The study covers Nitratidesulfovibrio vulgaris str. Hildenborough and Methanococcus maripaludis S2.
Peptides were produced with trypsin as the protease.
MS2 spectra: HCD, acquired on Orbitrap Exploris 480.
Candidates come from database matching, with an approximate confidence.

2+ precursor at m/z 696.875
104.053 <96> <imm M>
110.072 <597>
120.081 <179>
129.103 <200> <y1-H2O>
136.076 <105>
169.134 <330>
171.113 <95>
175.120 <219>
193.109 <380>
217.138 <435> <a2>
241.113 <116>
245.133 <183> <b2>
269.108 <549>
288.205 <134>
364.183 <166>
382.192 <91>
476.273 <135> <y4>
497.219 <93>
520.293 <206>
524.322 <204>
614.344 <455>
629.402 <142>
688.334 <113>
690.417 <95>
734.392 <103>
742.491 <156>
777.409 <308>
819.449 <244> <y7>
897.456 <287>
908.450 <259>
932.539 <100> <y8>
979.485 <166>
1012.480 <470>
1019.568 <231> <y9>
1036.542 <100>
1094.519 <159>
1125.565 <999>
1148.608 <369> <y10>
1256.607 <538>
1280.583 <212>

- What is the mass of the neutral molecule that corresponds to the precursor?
  The m/z less the proton mass (1.00728), all multiplied by 2, is 1391.735 Da.

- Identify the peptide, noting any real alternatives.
  - LMESIETLSLEK - 0.99
Another precursor seems to contribute: HMIDYVDTMLR/2 at m/z 697.34, with 175.12 y1, 269.11 b2, 288.21 y2, 382.19 b3, 497.22 b4, 520.29 y4, 734.39 y6, 897.46 y7, 1012.48 y8, 1125.57 y9, 1256.61 y10